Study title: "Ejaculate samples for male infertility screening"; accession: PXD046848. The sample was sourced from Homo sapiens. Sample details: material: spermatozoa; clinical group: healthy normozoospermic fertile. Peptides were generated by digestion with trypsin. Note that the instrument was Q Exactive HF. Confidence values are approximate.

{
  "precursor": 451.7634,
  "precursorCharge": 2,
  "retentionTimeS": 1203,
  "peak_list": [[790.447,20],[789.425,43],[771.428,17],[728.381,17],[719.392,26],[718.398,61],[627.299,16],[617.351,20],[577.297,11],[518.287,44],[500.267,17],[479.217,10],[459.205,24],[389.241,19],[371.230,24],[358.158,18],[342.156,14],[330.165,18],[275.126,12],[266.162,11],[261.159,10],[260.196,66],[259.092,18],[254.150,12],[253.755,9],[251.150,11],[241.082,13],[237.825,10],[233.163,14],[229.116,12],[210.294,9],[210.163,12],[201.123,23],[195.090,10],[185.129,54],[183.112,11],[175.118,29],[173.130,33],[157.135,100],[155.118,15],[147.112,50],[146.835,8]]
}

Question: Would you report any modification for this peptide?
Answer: No, none to report.

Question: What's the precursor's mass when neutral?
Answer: Take the m/z, subtract 1.00728, multiply what remains by 2, and you get 901.512 Da.

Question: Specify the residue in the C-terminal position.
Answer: That is lysine (K).

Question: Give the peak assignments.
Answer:
157.135 → a2
260.196 → y2
718.398 → y6
185.129 → b2
147.112 → y1
518.287 → y4
789.425 → y7
173.130 → internal TV-28
371.230 → y3-18
201.123 → internal TV
617.351 → y5
389.241 → y3
358.158 → internal VEE
330.165 → internal TVE
259.092 → internal EE
500.267 → y4-18
771.428 → y7-18
241.082 → internal EE-18
183.112 → internal TV-18

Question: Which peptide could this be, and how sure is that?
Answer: LATVEELK
Posterior probability: 0.90
Other contenders: LASLEELK (0.05)

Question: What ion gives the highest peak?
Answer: Assignment for m/z 157.135: a2, i.e. the first 2 residues (LA), charge 1+, minus CO.